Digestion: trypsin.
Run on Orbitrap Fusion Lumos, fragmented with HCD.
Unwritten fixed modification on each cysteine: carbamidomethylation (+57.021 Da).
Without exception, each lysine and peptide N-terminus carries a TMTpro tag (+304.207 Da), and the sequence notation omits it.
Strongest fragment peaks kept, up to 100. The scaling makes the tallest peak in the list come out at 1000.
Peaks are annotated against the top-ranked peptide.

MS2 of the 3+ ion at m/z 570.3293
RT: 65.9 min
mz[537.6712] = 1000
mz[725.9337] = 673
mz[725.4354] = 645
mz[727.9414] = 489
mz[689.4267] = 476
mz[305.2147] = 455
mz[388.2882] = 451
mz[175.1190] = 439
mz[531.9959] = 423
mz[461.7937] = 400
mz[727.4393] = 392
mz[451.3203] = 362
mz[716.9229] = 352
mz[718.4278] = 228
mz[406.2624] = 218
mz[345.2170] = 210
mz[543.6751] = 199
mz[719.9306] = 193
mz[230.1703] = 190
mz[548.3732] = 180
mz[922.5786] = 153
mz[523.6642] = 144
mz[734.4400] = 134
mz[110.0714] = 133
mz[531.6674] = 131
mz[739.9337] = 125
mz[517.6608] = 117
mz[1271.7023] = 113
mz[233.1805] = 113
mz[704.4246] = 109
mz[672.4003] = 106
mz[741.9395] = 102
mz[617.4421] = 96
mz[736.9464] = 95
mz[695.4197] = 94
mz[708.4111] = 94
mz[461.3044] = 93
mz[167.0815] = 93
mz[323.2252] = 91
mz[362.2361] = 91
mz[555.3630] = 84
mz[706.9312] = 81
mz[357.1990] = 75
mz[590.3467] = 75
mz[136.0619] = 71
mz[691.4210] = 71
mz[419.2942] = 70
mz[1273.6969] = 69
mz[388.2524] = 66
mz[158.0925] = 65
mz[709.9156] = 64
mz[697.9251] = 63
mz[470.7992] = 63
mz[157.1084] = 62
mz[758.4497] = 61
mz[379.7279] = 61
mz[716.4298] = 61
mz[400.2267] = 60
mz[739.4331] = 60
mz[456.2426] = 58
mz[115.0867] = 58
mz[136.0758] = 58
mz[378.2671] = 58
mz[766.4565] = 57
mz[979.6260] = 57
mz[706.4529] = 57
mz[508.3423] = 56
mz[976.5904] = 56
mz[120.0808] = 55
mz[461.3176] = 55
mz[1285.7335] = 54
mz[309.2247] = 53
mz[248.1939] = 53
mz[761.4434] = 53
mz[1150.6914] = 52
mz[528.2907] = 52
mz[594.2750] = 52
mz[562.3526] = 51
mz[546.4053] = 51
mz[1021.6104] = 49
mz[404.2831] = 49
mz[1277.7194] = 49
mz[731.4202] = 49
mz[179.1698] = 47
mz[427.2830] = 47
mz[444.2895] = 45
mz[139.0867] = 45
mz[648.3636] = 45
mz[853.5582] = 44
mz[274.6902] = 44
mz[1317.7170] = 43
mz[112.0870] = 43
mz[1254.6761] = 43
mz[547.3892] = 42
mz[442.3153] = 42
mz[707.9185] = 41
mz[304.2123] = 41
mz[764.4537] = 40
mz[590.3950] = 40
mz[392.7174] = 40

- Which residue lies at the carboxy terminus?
  Arginine [R].

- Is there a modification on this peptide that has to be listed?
  Yes. Modification list: phosphorylation on S4.

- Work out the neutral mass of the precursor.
  It is 1707.966 Da, since (m/z − 1.00728) × 3 gives that value.

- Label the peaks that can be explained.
  175.1190: y1
304.2123: y2 2+
853.5582: y4
427.2830: y4 2+
461.3176: b1
689.4267: b3
345.2170: b3 2+
157.1084: y1-H2O
158.0925: y1-NH3
590.3950: y2-NH3
922.5786: y5-H3PO4
461.7937: y5-H3PO4 2+
1150.6914: y7-H3PO4
672.4003: b3-NH3
758.4497: b4-H3PO4
379.7279: b4-H3PO4 2+
546.4053: a2
537.6712: p-H3PO4 3+
112.0870: immonium R-NH3
120.0808: immonium F
305.2147: intact tag

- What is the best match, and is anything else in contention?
  RIDS(ph)FVKR
ID confidence: almost certain
Other candidates: none

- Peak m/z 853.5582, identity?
  The m/z 853.5582 peak is y4, meaning the last 4 residues (FVKR), charge 1+.

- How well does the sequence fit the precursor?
  The calculated m/z equals 570.3300; accordingly, the error equals -1.3 ppm.

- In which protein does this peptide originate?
  Inactive rhomboid protein 1 (RHBDF1, Q96CC6), residues 387 to 394.

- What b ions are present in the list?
  b1 and b3.